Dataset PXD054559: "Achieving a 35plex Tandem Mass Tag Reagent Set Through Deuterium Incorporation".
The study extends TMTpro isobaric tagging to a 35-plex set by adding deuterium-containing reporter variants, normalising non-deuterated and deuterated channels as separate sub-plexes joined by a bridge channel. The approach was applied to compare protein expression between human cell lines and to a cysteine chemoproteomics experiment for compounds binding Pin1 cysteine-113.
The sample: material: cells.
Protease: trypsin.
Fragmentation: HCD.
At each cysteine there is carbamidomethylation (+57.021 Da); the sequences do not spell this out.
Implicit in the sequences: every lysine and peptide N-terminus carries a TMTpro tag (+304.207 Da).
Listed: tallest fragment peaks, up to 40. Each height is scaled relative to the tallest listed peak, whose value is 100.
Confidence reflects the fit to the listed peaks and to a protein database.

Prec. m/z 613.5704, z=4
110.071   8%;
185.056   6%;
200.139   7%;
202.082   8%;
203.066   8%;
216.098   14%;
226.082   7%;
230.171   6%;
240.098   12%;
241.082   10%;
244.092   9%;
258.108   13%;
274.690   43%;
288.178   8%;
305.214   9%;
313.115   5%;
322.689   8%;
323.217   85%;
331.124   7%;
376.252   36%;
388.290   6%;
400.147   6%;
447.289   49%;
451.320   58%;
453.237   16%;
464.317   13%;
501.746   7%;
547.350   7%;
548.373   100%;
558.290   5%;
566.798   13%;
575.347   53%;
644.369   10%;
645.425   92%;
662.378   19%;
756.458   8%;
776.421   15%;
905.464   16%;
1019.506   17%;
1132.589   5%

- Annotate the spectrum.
  y1+ +K 451.320
y2+ +P 548.373
y2++ 274.690
y3+ +P 645.425
y3++ 323.217
b1+ +A 376.252
b2+ +A 447.289
b3+ +Q 575.347
b4+ +S 662.378
b5+ +N 776.421
b6+ +E 905.464
b7+ +N 1019.506
b8+ +L 1132.589
y4-H2O+ 756.458
b4-H2O+ 644.369
a3+ 547.350
internal SD-H2O 185.056
internal SN 202.082
internal SD 203.066
internal QS 216.098
internal NE-H2O 226.082
internal QE-H2O 240.098
internal NE 244.092
internal QE 258.108
internal SNE-H2O 313.115
internal SNE 331.124
intact tag 305.214

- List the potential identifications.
  AAQSNENLSDSQQEPPK
Confidence in the match: confident, 99%
Other contenders: none close

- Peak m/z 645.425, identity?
  The ion at m/z 645.425 is y3+, corresponding to the last 3 residues (PPK), charge 1+.